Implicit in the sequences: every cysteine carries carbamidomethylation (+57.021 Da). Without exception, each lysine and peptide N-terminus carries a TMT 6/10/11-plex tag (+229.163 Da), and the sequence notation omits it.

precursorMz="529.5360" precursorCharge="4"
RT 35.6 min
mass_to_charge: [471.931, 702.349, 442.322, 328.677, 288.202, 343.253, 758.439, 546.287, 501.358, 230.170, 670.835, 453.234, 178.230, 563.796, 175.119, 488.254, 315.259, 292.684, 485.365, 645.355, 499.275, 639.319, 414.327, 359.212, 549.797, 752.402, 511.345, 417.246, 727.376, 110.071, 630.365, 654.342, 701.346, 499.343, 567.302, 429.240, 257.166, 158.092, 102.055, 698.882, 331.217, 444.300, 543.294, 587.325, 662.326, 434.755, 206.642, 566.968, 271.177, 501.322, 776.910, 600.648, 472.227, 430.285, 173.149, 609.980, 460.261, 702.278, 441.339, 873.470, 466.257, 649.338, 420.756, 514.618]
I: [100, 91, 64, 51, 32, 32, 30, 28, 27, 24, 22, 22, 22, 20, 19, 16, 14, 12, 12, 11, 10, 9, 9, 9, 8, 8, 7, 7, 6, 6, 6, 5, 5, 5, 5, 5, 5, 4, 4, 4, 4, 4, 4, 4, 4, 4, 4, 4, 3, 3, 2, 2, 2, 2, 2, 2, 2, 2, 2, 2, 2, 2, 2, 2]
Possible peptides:
- EEVDVRREDLVEEIR - firm, 99%
PTMs: only the fixed ones; Theoretical neutral mass: 2114.1171 Da; Error: -1.0 ppm; Share of listed intensity explained: 55%; Bonds covered: 11 of 14; From protein: Histidine--tRNA ligase, cytoplasmic (Hars1, Q4QQV4); Location: 485-499; Order taken from the database: V5-E8
Ion assignments: y1 175.119, y2 288.202, y3 417.246, y4 546.287, y5 645.355, y6 758.439, y7 873.470, y11+++ 471.931, y13+++ 543.294, b1 359.212, b2 488.254, b3 587.325, b4 702.349, b9+++ 453.234, b12+++ 566.968, b13+++ 609.980, y1-NH3 158.092, y2-NH3 271.177, y11-NH3++ 698.882, b9-NH3++ 670.835, b10-NH3++ 727.376, b11-NH3++ 776.910, a1 331.217, a2 460.261, Imm-E 102.055, whole tag 230.170, b12+++ M+1 567.302

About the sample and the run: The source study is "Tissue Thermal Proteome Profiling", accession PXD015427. Species: Rattus norvegicus. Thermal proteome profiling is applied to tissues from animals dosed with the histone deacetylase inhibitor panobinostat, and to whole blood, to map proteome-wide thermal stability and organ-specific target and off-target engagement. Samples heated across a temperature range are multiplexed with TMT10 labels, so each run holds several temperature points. Proteins were proteolysed with trypsin. Which instrument and fragmentation? Q Exactive and HCD.